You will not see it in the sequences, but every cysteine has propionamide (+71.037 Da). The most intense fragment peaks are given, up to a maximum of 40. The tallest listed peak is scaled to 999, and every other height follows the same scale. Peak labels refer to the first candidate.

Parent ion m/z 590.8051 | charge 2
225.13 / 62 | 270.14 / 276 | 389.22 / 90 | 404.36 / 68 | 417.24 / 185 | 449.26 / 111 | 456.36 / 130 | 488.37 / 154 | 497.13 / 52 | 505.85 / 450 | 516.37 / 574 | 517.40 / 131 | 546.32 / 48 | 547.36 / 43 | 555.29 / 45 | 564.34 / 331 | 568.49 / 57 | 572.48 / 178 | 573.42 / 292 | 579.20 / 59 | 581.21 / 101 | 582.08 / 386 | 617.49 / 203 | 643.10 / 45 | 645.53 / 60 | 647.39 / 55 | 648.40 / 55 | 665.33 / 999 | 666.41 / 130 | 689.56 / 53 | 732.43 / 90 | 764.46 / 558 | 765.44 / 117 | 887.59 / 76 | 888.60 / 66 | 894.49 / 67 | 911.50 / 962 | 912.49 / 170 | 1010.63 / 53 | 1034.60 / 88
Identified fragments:
b3	270.14
a4	389.22
b4	417.24
y3	449.26
y7 2+	456.36
a5	488.37
y8 2+	505.85
b5	516.37
b5 isotope	517.40
y4-H2O	546.32
y4	564.34
parent-H2O 2+	582.08
b6	617.49
y5-H2O	647.39
y5	665.33
y5 isotope	666.41
b7	732.43
y6	764.46
y6 isotope	765.44
y7-NH3	894.49
y7	911.50
y7 isotope	912.49
y8	1010.63
b9	1034.60
Interpretation: GLVFVTDCQK, high
Modified residues: only the fixed ones; Formula: C52H85N13O16S; Intensity explained: 83%

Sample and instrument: Experimental condition: run type: fraction series; organism: Methanosaeta and Candidatus Velamenicoccus archaeovorus (enrichment culture); material: cells; medium: methanogenic medium with limonene as carbon source; fraction: gel slice 01. Digestion: trypsin. Instrument used: LTQ Orbitrap Velos. Fragmentation used: CID. Fragments were measured at unit resolution, so match them within 0.5 m/z.